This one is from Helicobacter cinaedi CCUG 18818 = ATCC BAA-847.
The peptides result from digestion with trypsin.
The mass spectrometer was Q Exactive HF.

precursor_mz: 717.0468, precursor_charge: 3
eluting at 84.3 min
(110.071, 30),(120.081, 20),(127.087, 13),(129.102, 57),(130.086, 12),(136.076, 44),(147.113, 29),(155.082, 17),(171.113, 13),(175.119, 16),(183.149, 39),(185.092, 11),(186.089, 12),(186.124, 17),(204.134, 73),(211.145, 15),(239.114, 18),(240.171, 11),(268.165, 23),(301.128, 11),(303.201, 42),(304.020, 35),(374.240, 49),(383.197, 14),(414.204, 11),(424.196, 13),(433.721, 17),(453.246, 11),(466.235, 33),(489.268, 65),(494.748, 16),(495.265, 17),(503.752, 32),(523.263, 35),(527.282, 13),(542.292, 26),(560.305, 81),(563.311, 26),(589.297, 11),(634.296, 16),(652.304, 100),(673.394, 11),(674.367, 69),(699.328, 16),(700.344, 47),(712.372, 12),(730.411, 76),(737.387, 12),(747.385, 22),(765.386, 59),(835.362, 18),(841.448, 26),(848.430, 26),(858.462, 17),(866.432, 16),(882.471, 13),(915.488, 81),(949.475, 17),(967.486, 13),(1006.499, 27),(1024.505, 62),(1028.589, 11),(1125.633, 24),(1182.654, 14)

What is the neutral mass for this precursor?
2148.119 Da, the result of (m/z minus 1.00728) times 3.

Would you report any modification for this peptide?
Yep: deamidation on N18.

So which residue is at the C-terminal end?
That is lysine (K).

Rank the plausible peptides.
HTQGVEITTGPLGQGIAN[Deamidated]AVGK 99%

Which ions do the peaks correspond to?
H immonium 110.071, internal-GP-CO 127.087, y(1)-H2O 129.102, y(1)-NH3 130.086, y(1) 147.113, internal-GP 155.082, internal-LG 171.113, internal-PL-CO 183.149, internal-QG 186.089, y(2)-H2O 186.124, y(2) 204.134, internal-PL 211.145, b(2) 239.114, internal-GPL 268.165, y(3) 303.201, y(4) 374.240, b(7)^2 383.197, b(4) 424.196, b(8)^2 433.721, internal-PLGQG 453.246, y(5) 489.268, a(5) 495.265, b(10)-H2O^2 503.752, b(5) 523.263, y(6) 560.305, y(12)^2 563.311, b(6)-H2O 634.296, b(6) 652.304, y(7) 673.394, y(8) 730.411, b(7)-H2O 747.385, b(7) 765.386, y(9)-NH3 841.448, b(8)-H2O 848.430, y(9) 858.462, b(8) 866.432, y(10) 915.488, b(9)-H2O 949.475, b(9) 967.486, b(10)-H2O 1006.499, b(10) 1024.505, y(11) 1028.589, y(12) 1125.633, y(13) 1182.654

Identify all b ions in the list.
b2, b4, b5, b6, b7, b8, b9 and b10.

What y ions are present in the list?
y1, y2, y3, y4, y5, y6, y7, y8, y9, y10, y11, y12 and y13.